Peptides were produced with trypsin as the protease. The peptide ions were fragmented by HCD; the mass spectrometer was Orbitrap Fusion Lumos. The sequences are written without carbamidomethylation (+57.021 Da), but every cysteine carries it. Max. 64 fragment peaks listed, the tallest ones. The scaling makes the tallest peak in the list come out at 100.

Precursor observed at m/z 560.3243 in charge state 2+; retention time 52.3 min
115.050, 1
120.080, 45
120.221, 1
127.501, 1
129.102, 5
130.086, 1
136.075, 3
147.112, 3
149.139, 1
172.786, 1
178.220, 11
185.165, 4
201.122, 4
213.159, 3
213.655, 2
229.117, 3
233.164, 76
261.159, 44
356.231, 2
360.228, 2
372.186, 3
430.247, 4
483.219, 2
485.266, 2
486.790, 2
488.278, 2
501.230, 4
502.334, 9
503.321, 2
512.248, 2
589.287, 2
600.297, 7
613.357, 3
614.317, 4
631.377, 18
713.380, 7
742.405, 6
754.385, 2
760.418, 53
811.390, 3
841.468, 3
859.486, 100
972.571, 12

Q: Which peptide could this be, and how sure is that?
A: FLVEEK(gg)IK, probability 99%

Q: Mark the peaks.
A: 147.112 -> y1; 502.334 -> y3; 631.377 -> y4; 760.418 -> y5; 859.486 -> y6; 430.247 -> y6++; 972.571 -> y7; 486.790 -> y7++; 261.159 -> b2; 360.228 -> b3; 129.102 -> y1-H2O; 130.086 -> y1-NH3; 742.405 -> y5-H2O; 600.297 -> b5-H2O; 233.164 -> a2; 185.165 -> internal LV-CO; 201.122 -> internal VE-CO; 213.159 -> internal LV; 229.117 -> internal VE; 356.231 -> internal K(gg)I; 372.186 -> internal EK(gg); 483.219 -> internal EEK(gg)-H2O; 501.230 -> internal EEK(gg); 614.317 -> internal EEK(gg)I; 120.080 -> Imm-F

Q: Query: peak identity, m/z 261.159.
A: At m/z 261.159: b2, corresponding to the first 2 residues (FL), charge 1+.

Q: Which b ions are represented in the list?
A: b2 and b3.

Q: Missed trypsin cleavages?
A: Zero.

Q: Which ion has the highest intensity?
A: The peak at m/z 859.486 is assigned to y6, which represents the last 6 residues (VEEKIK), charge 1+.